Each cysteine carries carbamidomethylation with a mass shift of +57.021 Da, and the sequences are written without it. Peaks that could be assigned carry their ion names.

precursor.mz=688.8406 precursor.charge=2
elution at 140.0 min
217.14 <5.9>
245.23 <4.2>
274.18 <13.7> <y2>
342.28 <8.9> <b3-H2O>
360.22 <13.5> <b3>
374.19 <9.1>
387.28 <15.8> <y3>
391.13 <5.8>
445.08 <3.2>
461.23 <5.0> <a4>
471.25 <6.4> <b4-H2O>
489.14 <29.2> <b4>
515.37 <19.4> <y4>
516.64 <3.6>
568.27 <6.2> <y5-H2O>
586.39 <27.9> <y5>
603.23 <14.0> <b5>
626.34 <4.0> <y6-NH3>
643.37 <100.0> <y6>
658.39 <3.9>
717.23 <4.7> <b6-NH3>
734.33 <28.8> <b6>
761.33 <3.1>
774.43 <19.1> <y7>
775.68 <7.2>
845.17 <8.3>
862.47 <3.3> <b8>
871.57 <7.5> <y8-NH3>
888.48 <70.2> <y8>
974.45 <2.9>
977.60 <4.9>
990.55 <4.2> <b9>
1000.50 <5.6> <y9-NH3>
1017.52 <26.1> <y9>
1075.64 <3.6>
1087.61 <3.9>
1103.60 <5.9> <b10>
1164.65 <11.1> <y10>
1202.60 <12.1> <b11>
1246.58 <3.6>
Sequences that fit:
- DPFENMGAQLVR, secure
Formula: C59H93N17O19S | Precursor mass error: +8.1 ppm | Backbone bonds with an ion: 10 of 11 | Residues whose order the peaks leave open: D1-P2

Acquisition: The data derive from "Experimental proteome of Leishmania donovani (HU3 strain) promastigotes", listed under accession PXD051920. The sample is from Leishmania donovani. Experimental condition: strain: HU3; material: promastigote cells; time: mid-logarithmic growth phase; medium: RPMI with 10% fetal bovine serum and hemin. The digesting enzyme was trypsin. Note that the instrument was LTQ Orbitrap Velos. Fragment tolerance: 0.5 m/z.